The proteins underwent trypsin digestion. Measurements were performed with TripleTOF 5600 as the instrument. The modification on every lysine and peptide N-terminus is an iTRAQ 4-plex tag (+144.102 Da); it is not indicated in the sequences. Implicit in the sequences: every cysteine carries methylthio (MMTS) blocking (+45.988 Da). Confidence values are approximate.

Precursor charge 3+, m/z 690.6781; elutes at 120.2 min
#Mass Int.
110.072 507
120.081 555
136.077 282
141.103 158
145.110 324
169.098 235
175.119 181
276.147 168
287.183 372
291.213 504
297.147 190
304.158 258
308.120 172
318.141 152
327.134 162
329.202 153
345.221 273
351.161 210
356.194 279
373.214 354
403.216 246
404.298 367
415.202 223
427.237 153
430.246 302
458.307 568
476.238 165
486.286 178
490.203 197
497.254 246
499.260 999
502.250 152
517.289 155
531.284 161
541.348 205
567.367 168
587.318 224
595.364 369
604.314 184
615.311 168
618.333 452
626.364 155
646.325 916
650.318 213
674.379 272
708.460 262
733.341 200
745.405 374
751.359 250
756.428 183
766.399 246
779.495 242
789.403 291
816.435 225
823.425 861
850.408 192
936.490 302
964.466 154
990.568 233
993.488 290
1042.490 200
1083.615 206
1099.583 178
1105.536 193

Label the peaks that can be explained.
120.08: imm(F) | 373.21: y3 | 145.11: tag ion | 936.49: y8 | 789.40: y7 | 993.49: y9 | 136.08: imm(Y) | 356.19: y3-NH3 | 674.38: y6 | 751.36: b6 | 497.25: y9++ | 650.32: b5 | 733.34: b6-H2O | 850.41: b7 | 175.12: y1 | 276.15: b1 | 964.47: b8 | 318.14: PGY internal

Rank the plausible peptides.
MPGYGTVNLGFDSTIPTR
Conf.: 99%

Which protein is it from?
TonB-dependent receptor (DN052_15595, A0A2W1K046), residues 709 to 726; the same sequence is also encoded elsewhere (other genes: 1).

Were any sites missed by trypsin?
No site was missed.